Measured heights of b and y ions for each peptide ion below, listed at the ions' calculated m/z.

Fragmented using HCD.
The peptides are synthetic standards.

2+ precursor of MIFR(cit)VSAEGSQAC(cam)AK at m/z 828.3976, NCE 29
147.11, 3 = y(1)
218.15, 4 = y(2)
245.13, 28 = b(2)
378.18, 10 = y(3)
392.20, 10 = b(3)
449.22, 9 = y(4)
549.29, 9 = b(4)
554.26, 1 = y(11)²⁺
577.28, 4 = y(5)
648.35, 3 = b(5)
664.31, 6 = y(6)
706.34, 3 = y(13)²⁺
721.33, 30 = y(7)
806.42, 3 = b(7)
850.37, 25 = y(8)
921.41, 23 = y(9)
1008.44, 100 = y(10)
1107.51, 53 = y(11)
1264.59, 5 = y(12)
1411.66, 3 = y(13)

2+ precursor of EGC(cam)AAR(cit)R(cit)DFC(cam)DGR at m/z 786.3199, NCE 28
232.14, 39 = y(2)
347.10, 24 = b(3)
347.17, 20 = y(3)
418.14, 11 = b(4)
489.18, 21 = b(5)
507.20, 24 = y(4)
654.27, 29 = y(5)
769.29, 100 = y(6)
926.38, 50 = y(7)
1154.50, 21 = y(9)

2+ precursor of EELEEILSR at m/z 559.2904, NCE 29
175.12, 7 = y(1)
259.09, 53 = b(2)
262.15, 35 = y(2)
372.18, 19 = b(3)
375.24, 59 = y(3)
430.25, 4 = y(7)²⁺
488.32, 51 = y(4)
617.36, 100 = y(5)
746.40, 91 = y(6)
859.49, 64 = y(7)

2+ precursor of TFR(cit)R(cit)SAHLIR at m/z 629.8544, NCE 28
175.12, 19 = y(1)
249.12, 38 = b(2)
288.20, 12 = y(2)
348.71, 3 = y(6)²⁺
401.29, 16 = y(3)
406.21, 8 = b(3)
427.25, 8 = y(7)²⁺
505.80, 23 = y(8)²⁺
538.35, 21 = y(4)
579.33, 6 = y(9)²⁺
609.38, 18 = y(5)
696.42, 100 = y(6)
853.50, 50 = y(7)
858.42, 2 = b(7)
1010.59, 14 = y(8)